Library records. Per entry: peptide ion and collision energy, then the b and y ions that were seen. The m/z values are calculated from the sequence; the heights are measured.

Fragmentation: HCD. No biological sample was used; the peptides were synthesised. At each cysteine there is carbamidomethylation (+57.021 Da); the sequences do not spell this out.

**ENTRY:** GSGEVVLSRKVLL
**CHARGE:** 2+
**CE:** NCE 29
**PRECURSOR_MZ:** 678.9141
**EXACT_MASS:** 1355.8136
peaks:
(132.102,20) <y1>
(145.061,70) <b2>
(202.082,50) <b3>
(245.186,220) <y2>
(331.125,549) <b4>
(344.254,20) <y3>
(414.787,30) <y7^2>
(430.193,440) <b5>
(464.321,130) <y8^2>
(472.349,50) <y4>
(507.291,90) <b10^2>
(513.855,270) <y9^2>
(529.262,200) <b6>
(556.825,999) <b11^2>
(578.377,70) <y10^2>
(606.887,240) <y11^2>
(613.367,619) <b12^2>
(628.450,100) <y5>
(642.346,70) <b7>
(650.403,80) <y12^2>
(715.482,450) <y6>
(729.378,20) <b8>
(828.567,659) <y7>
(885.479,70) <b9>
(927.635,729) <y8>
(1013.574,150) <b10>
(1026.703,280) <y9>
(1112.642,120) <b11>
(1155.746,20) <y10>
(1212.767,30) <y11>
$$$$

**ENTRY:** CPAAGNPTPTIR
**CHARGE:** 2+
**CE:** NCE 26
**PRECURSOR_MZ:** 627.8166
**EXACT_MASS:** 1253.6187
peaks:
(175.119,50) <y1>
(258.091,100) <b2>
(288.203,20) <y2>
(329.128,500) <b3>
(342.706,30) <y6^2>
(400.165,360) <b4>
(457.186,100) <b5>
(486.303,190) <y4>
(499.275,30) <y10^2>
(547.801,330) <y11^2>
(571.229,230) <b6>
(587.351,40) <y5>
(684.404,999) <y6>
(769.330,50) <b8>
(798.447,190) <y7>
(855.468,789) <y8>
(926.505,400) <y9>
(997.543,230) <y10>
(1080.514,20) <b11>
(1094.595,30) <y11>
$$$$

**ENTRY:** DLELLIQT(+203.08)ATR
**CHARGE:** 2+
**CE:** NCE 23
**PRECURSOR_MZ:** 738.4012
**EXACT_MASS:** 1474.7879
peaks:
(175.119,100) <y1>
(229.118,450) <b2>
(276.167,80) <y2>
(347.204,130) <y3>
(358.161,909) <b3>
(471.245,889) <b4>
(584.329,999) <b5>
(697.413,519) <b6>
(779.389,460) <y5>
(892.473,649) <y6>
(1005.557,180) <y7>
(1118.642,110) <y8>
$$$$

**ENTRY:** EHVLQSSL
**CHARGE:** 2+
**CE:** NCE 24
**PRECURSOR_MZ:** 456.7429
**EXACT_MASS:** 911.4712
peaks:
(110.071,330) <Imm-H>
(132.102,999) <y1>
(219.134,839) <y2>
(267.109,350) <b2>
(304.164,320) <b5^2>
(306.166,180) <y3>
(347.680,160) <b6^2>
(366.177,579) <b3>
(479.261,490) <b4>
(607.320,889) <b5>
(694.352,569) <b6>
(781.384,410) <b7>
$$$$

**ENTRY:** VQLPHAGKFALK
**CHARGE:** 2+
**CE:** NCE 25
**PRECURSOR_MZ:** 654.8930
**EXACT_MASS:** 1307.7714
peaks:
(147.113,130) <y1>
(228.134,849) <b2>
(260.197,70) <y2>
(331.234,40) <y3>
(341.218,360) <b3>
(436.261,160) <y8^2>
(478.302,30) <y4>
(484.787,579) <y9^2>
(525.298,30) <b10^2>
(541.329,470) <y10^2>
(575.330,40) <b5>
(581.840,120) <b11^2>
(605.359,110) <y11^2>
(606.397,10) <y5>
(663.419,90) <y6>
(734.456,100) <y7>
(831.484,20) <b8>
(871.515,80) <y8>
(968.568,999) <y9>
(978.552,10) <b9>
(1049.589,60) <b10>
(1081.652,210) <y10>
(1162.673,120) <b11>
$$$$

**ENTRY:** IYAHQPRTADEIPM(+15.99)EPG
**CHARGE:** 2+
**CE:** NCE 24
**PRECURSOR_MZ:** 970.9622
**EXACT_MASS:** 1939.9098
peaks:
(173.092,102) <y2>
(302.135,51) <y3>
(485.251,77) <b4>
(546.223,897) <y5>
(613.309,205) <b5>
(641.812,26) <b11^2>
(659.307,26) <y6>
(698.354,128) <b12^2>
(746.881,77) <b13^2>
(797.370,77) <y14^2>
(820.398,102) <b14^2>
(832.888,51) <y15^2>
(884.920,999) <b15^2>
(914.420,26) <y16^2>
(933.446,51) <b16^2>
(1153.575,102) <b10>
(1282.617,128) <b11>
(1328.615,205) <y12>
(1395.702,973) <b12>
(1456.674,51) <y13>
(1768.832,51) <b15>
$$$$

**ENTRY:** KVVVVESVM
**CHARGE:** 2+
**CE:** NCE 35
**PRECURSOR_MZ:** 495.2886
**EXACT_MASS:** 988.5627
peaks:
(150.058,999) <y1>
(228.171,30) <b2>
(249.127,150) <y2>
(327.239,100) <b3>
(327.713,20) <b6^2>
(336.159,20) <y3>
(371.229,20) <b7^2>
(426.307,200) <b4>
(465.201,20) <y4>
(525.376,230) <b5>
(654.419,150) <b6>
(741.451,340) <b7>
(840.519,80) <b8>
(861.475,10) <y8>
$$$$

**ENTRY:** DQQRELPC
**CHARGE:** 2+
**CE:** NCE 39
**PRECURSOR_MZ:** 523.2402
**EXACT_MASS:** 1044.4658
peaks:
(179.048,490) <y1>
(244.093,50) <b2>
(276.101,999) <y2>
(329.151,20) <b5^2>
(372.151,10) <b3>
(528.253,90) <b4>
(657.295,300) <b5>
(674.329,30) <y5>
(770.379,140) <b6>
(802.388,40) <y6>
$$$$

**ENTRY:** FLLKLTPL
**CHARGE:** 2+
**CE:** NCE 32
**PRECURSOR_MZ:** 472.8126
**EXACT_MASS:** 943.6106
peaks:
(132.102,290) <y1>
(229.155,999) <y2>
(261.160,360) <b2>
(330.202,160) <y3>
(374.244,60) <b3>
(407.265,20) <b7^2>
(443.286,30) <y4>
(502.339,70) <b4>
(571.381,120) <y5>
(615.423,80) <b5>
(684.465,390) <y6>
(716.471,250) <b6>
(797.549,70) <y7>
(813.523,70) <b7>
$$$$

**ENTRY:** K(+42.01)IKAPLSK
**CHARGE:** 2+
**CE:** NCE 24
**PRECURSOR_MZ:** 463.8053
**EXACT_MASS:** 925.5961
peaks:
(147.113,460) <y1>
(234.145,679) <y2>
(284.197,370) <b2>
(290.694,110) <b5^2>
(347.229,30) <y3>
(390.753,80) <b7^2>
(412.292,80) <b3>
(444.282,280) <y4>
(483.329,340) <b4>
(515.319,330) <y5>
(643.414,999) <y6>
(693.466,619) <b6>
(756.498,120) <y7>
(780.498,470) <b7>
$$$$

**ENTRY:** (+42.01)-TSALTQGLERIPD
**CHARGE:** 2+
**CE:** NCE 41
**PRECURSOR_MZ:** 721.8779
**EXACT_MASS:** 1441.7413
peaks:
(231.098,999) <y2>
(302.135,549) <b3>
(344.182,40) <y3>
(400.219,50) <y7^2>
(415.219,150) <b4>
(500.283,120) <y4>
(516.266,90) <b5>
(629.325,130) <y5>
(701.346,100) <b7>
(742.409,80) <y6>
(799.431,350) <y7>
(927.489,100) <y8>
(1028.537,280) <y9>
(1099.574,340) <b10>
(1141.621,90) <y10>
(1212.658,50) <y11>
$$$$